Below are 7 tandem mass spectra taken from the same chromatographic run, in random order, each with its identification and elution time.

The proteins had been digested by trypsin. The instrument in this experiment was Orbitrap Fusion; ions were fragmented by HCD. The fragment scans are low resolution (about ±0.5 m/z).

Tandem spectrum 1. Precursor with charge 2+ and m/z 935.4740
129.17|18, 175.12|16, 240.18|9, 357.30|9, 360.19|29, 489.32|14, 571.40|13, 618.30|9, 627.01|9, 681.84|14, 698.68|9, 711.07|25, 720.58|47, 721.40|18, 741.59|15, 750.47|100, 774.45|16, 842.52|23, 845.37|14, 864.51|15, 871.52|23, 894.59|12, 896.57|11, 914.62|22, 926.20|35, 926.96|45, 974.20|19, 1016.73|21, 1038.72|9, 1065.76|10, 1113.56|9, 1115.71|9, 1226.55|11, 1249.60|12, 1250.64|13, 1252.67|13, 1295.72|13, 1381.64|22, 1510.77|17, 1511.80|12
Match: AAIDQQLREAGVEEQGR
ID confidence: 99%
Runners-up: -
Assigned peaks:
* 175.12 = y1
* 360.19 = y3
* 489.32 = y4
* 618.30 = y5
* 774.45 = y7
* 845.37 = y8
* 750.47 = y13++
* 864.51 = y15++
* 896.57 = b8
* 1252.67 = b12
* 627.01 = b12++
* 1381.64 = b13
* 1510.77 = b14
* 1113.56 = y10-NH3
* 1226.55 = y11-NH3
* 741.59 = y13-H2O++
* 926.96 = precursor-H2O++
* 1511.80 = b14 M+1
Elution time: 30.3 minutes

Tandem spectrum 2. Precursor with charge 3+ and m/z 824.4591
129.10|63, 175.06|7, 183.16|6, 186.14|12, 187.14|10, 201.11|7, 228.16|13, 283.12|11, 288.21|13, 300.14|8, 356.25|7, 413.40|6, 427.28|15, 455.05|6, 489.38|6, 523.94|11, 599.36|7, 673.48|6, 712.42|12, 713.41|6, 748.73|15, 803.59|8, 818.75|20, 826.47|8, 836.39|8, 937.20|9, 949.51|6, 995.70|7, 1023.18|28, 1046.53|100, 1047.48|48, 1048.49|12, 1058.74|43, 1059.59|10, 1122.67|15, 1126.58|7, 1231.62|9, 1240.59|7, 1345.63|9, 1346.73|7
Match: AGVKAGDIITSLNGKPLNSFAELR
ID confidence: 99%
Runners-up: -
Assigned peaks:
* 175.06 = y1
* 288.21 = y2
* 836.39 = y7
* 949.51 = y8
* 1046.53 = y9
* 523.94 = y9++
* 1231.62 = y11
* 1345.63 = y12
* 673.48 = y12++
* 937.20 = y17++
* 1023.18 = y19++
* 1058.74 = y20++
* 1122.67 = y21++
* 748.73 = y21+++
* 129.10 = b2
* 228.16 = b3
* 356.25 = b4
* 427.28 = b5
* 599.36 = b7
* 300.14 = b7++
* 712.42 = b8
* 413.40 = b9++
* 1126.58 = b12
* 1240.59 = b13
* 995.70 = b11-H2O
* 1047.48 = y9 M+1
* 1346.73 = y12 M+1
Elution time: 65.0 minutes

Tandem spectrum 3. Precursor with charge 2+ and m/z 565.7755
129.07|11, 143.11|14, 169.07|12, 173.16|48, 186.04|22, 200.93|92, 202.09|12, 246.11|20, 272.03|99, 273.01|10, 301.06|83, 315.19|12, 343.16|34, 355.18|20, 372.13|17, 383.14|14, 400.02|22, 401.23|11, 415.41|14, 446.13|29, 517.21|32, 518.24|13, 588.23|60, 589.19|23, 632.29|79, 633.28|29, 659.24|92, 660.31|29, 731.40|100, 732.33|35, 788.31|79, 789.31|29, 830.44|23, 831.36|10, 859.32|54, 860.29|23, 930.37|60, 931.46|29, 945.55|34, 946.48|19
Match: AEAAEAAAAEAR
ID confidence: 99%
Runners-up: -
Assigned peaks:
* 246.11 = y2
* 446.13 = y4
* 517.21 = y5
* 588.23 = y6
* 659.24 = y7
* 788.31 = y8
* 859.32 = y9
* 930.37 = y10
* 200.93 = b2
* 272.03 = b3
* 343.16 = b4
* 518.24 = y5 M+1
* 589.19 = y6 M+1
* 660.31 = y7 M+1
* 789.31 = y8 M+1
* 860.29 = y9 M+1
* 931.46 = y10 M+1
Elution time: 9.7 minutes

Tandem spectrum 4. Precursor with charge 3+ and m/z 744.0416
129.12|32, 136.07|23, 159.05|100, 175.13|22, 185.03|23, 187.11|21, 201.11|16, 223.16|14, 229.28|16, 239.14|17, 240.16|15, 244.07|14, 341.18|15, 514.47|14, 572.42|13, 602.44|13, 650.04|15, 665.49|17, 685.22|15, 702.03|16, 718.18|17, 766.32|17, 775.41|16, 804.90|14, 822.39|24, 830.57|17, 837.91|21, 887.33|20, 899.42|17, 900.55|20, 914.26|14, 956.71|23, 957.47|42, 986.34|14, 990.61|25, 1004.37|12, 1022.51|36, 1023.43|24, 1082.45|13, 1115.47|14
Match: SVGDEVITDKAEVLM(ox)FYAAR
ID confidence: 99%
Runners-up: -
Assigned peaks:
* 175.13 = y1
* 887.33 = y7
* 986.34 = y8
* 766.32 = y13++
* 822.39 = y14++
* 1022.51 = y18++
* 187.11 = b2
* 244.07 = b3
* 957.47 = b17++
* 341.18 = b4-H2O
* 159.05 = a2
* 1115.47 = y9 or b11
* 136.07 = imm Y
Elution time: 72.3 minutes

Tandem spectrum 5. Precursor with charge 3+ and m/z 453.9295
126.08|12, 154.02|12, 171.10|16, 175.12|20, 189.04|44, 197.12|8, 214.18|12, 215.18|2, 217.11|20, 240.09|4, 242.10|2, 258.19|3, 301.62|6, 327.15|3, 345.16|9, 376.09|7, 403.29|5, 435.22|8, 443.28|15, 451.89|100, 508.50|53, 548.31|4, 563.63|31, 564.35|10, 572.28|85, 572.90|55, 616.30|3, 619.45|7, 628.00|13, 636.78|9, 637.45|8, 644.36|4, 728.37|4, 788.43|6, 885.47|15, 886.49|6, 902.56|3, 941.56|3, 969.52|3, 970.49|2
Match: SEQLPTRLFIR
ID confidence: 99%
Runners-up: -
Assigned peaks:
* 175.12 = y1
* 435.22 = y3
* 548.31 = y4
* 403.29 = y6++
* 902.56 = y7
* 451.89 = y7++
* 301.62 = y7+++
* 508.50 = y8++
* 572.28 = y9++
* 636.78 = y10++
* 217.11 = b2
* 345.16 = b3
* 885.47 = y7-NH3
* 563.63 = y9-H2O++
* 628.00 = y10-H2O++
* 327.15 = b3-H2O
* 189.04 = a2
* 443.28 = y7-NH3++ or y7-H2O++
* 886.49 = y7-NH3 M+1
Elution time: 43.6 minutes

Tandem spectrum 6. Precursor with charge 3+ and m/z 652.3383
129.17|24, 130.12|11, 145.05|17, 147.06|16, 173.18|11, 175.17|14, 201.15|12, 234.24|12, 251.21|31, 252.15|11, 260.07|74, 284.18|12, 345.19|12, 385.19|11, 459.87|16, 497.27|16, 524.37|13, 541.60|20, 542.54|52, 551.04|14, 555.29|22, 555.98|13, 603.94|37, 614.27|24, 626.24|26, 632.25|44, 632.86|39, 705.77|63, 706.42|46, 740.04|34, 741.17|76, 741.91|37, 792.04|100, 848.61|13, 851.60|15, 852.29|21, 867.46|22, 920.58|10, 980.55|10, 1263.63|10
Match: SGDLTAFGPELLKEHNAR
ID confidence: 99%
Runners-up: -
Assigned peaks:
* 175.17 = y1
* 497.27 = y4
* 626.24 = y5
* 867.46 = y7
* 980.55 = y8
* 555.29 = y9++
* 603.94 = y10++
* 1263.63 = y11
* 632.25 = y11++
* 705.77 = y12++
* 741.17 = y13++
* 792.04 = y14++
* 848.61 = y15++
* 145.05 = b2
* 260.07 = b3
* 345.19 = a4
Elution time: 44.9 minutes

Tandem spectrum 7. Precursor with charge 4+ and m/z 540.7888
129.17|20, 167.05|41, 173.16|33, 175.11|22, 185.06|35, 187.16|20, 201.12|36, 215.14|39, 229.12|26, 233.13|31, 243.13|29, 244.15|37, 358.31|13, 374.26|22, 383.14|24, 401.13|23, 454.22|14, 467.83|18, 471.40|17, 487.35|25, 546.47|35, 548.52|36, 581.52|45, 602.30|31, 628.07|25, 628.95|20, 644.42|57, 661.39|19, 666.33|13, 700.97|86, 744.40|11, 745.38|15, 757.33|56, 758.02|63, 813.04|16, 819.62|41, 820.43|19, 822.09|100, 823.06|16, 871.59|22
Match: EMGTVELLTREGEIDIAKR
ID confidence: 99%
Runners-up: -
Assigned peaks:
* 175.11 = y1
* 374.26 = y3
* 487.35 = y4
* 602.30 = y5
* 358.31 = y6++
* 644.42 = y11++
* 700.97 = y12++
* 467.83 = y12+++
* 757.33 = y13++
* 822.09 = y14++
* 548.52 = y14+++
* 871.59 = y15++
* 581.52 = y15+++
* 813.04 = y14-H2O++
* 243.13 = b2-H2O
* 401.13 = b4-H2O
* 233.13 = a2
Elution time: 55.4 minutes